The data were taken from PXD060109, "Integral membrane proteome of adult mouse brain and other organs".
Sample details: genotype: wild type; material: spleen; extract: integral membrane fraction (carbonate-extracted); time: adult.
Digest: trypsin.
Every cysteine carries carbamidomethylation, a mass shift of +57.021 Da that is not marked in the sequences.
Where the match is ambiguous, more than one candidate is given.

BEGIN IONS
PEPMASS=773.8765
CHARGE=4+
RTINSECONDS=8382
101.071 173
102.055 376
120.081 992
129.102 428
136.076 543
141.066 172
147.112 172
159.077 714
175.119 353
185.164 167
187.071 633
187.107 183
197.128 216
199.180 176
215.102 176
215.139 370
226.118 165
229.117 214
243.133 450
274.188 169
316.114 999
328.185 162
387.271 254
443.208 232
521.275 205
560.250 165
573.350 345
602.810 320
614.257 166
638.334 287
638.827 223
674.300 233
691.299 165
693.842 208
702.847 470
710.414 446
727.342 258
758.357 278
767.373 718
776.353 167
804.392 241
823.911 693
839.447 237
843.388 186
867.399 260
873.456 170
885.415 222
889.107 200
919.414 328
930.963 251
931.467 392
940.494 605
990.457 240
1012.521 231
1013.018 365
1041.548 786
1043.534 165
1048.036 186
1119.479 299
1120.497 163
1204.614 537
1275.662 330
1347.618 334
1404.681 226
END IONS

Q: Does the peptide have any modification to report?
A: Yes: deamidation on N1.

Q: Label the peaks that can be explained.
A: 175.119 = y1 +R; 274.188 = y2 +V; 387.271 = y3 +L; 573.350 = y4 +W; 710.414 = y5 +H; 839.447 = y6 +E; 940.494 = y7 +T; 1041.548 = y8 +T; 521.275 = y8++; 1204.614 = y9 +Y; 602.810 = y9++; 1275.662 = y10 +A; 638.334 = y10++; 1404.681 = y11 +E; 702.847 = y11++; 767.373 = y12++ +E; 823.911 = y13++ +L; 873.456 = y14++ +V; 930.963 = y15++ +D; 187.071 = b2 +N(deam)A; 316.114 = b3 +E; 843.388 = b8; 990.457 = b9 +F; 1119.479 = b10 +E; 560.250 = b10++; 1347.618 = b12 +LD; 674.300 = b12++; 693.842 = y11-H2O++; 758.357 = y12-H2O++; 159.077 = a2; 187.107 = int DV-CO; 215.102 = int DV; 215.139 = int EI-CO; 229.117 = int LD; 243.133 = int EI; 328.185 = int LDV; 102.055 = imm E; 120.081 = imm F; 136.076 = imm Y; 931.467 = y15++ M+1

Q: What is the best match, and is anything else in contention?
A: N(deam)AEIGNKDFELDVLEEAYTTEHWLVR
Certainty: 98%
Runners-up: none

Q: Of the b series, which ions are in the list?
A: b2, b3, b8, b9, b10 and b12.

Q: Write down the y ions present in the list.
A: y1, y2, y3, y4, y5, y6, y7, y8, y9, y10, y11, y12, y13, y14 and y15.

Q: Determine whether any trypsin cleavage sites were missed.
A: 1, C-terminal to K7.